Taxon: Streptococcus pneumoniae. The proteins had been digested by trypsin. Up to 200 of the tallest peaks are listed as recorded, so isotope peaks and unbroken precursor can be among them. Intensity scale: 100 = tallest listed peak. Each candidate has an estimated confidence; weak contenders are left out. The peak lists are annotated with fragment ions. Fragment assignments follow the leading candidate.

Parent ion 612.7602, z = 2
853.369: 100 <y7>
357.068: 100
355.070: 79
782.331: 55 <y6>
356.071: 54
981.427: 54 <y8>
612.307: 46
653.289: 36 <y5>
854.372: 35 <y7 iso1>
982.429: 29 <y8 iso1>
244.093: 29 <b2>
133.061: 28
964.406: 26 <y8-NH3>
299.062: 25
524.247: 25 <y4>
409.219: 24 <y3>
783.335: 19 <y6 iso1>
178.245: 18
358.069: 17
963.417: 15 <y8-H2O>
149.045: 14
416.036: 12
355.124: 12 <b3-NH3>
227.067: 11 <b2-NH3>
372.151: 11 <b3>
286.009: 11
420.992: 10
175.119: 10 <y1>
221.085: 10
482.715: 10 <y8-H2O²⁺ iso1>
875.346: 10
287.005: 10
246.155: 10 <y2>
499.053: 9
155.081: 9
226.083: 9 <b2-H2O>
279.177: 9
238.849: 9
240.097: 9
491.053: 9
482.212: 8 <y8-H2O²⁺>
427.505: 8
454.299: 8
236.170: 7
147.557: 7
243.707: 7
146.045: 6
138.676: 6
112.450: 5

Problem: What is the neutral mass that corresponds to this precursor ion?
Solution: (m/z − 1.00728) × 2 = 1223.506 Da.

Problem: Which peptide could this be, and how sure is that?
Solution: DQQAEEDYAR (confidence 99%)

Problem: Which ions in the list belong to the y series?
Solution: y1, y2, y3, y4, y5, y6, y7 and y8.

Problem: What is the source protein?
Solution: Pneumococcal surface protein A (pspA, A0A1M4NJ75), residues 631 to 640 (other genes whose proteins hold it: 60).